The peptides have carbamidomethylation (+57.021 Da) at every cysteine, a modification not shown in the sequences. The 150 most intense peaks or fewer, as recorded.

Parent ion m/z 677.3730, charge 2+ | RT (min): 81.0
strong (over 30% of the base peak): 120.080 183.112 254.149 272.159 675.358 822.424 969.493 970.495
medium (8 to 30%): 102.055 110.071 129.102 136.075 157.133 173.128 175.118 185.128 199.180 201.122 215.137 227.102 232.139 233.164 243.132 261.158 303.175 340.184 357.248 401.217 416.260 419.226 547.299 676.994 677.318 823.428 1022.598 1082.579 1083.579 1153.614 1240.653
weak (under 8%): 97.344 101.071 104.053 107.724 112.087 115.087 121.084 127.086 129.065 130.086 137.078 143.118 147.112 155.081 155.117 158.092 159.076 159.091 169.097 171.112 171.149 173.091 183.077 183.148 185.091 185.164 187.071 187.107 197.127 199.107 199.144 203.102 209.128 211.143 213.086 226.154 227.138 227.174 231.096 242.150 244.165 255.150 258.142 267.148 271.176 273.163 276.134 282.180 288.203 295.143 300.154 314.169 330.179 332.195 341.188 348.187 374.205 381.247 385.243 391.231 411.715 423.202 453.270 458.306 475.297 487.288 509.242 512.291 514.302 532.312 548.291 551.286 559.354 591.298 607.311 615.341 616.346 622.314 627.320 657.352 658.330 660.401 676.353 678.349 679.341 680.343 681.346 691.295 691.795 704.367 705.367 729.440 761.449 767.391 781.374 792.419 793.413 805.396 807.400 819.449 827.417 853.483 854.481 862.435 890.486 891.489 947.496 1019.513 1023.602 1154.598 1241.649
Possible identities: {"LSALFFQMLAGR": "99%"}
Modified residues: none; Chemical formula: C63H100N16O15S; Calculated mass: 1352.7275 Da; Precursor mass error: +2.9 ppm; Bond coverage: 11 of 11; Precursor neutral mass: 1352.731 Da
Explained peaks:
175.118 → y1 +R
232.139 → y2 +G
303.175 → y3 +A
416.260 → y4 +L
547.299 → y5 +M
675.358 → y6 +Q
822.424 → y7 +F
411.715 → y7 2+
969.493 → y8 +F
1082.579 → y9 +L
1153.614 → y10 +A
1240.653 → y11 +S
201.122 → b2 +LS
272.159 → b3 +A
385.243 → b4 +L
532.312 → b5 +F
158.092 → y1-NH3
658.330 → y6-NH3
805.396 → y7-NH3
183.112 → b2-H2O
254.149 → b3-H2O
514.302 → b5-H2O
173.128 → a2
244.165 → a3
357.248 → a4
129.065 → internal-AG
157.133 → internal-AL-CO
159.076 → internal-SA
185.128 → internal-AL
233.164 → internal-LF-CO
242.150 → internal-LAG
261.158 → internal-LF
267.148 → internal-FF-CO
276.134 → internal-FQ
295.143 → internal-FF
332.195 → internal-ALF
419.226 → internal-SALF
423.202 → internal-FFQ
101.071 → imm. Q
104.053 → imm. M
112.087 → imm. R-NH3
120.080 → imm. F
121.084 → imm. F isotope
255.150 → b3-H2O isotope
273.163 → b3 isotope
823.428 → y7 isotope
970.495 → y8 isotope
1083.579 → y9 isotope
1241.649 → y11 isotope

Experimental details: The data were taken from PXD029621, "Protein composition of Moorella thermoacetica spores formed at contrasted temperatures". The sample analysed here came from Moorella thermoacetica ATCC 39073. Spores lysed by bead beating, proteins given a short SDS-PAGE migration and in-gel trypsin digestion; nanoLC C18 75-min gradient on a Q Exactive Plus, data-dependent HCD, label-free spectral counting. Conditions of this sample: strain: ATCC 39073; material: spores; treatment: sporulation at 55 °C; medium: meat liver agar; extract: total spore protein extract. Enzyme used for proteolysis: trypsin. These are HCD spectra acquired on Exactive Plus.